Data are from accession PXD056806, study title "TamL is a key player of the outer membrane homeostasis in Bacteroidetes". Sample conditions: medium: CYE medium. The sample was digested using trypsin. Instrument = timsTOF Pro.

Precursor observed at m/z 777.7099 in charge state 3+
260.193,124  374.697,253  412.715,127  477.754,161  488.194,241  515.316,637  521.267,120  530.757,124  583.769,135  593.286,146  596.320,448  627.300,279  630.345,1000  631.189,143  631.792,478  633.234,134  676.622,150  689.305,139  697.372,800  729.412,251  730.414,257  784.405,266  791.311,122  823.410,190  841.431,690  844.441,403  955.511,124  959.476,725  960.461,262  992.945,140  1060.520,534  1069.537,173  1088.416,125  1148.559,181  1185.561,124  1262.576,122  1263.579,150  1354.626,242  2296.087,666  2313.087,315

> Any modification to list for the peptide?
No, there is none to report.

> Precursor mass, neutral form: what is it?
The m/z less the proton mass (1.00728), all multiplied by 3, is 2330.108 Da.

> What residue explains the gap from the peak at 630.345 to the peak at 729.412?
Gap 99.067: valine (V), residue mass 99.068.

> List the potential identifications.
HLLTMTSGLDDSTDDVDPASLK (confidence 99%)

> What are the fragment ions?
ion	m/z
y(2)	260.193
b(9)++	477.754
y(5)	515.316
y(10)++	530.757
b(11)-H2O++	583.769
b(5)	596.320
b(12)-H2O++	627.300
y(6)	630.345
y(12)++	631.792
y(13)++	689.305
b(6)	697.372
y(7)	729.412
b(7)	784.405
b(8)-H2O	823.410
b(8)	841.431
y(8)	844.441
y(9)	959.476
b(19)++	992.945
y(10)	1060.520
b(10)	1069.537
y(12)	1262.576
y(12) 13C	1263.579
b(13)-H2O	1354.626

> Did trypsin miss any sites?
Missed sites: 0.

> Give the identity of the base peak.
m/z 630.345 is due to y(6), that is, the last 6 residues (DPASLK), charge 1+.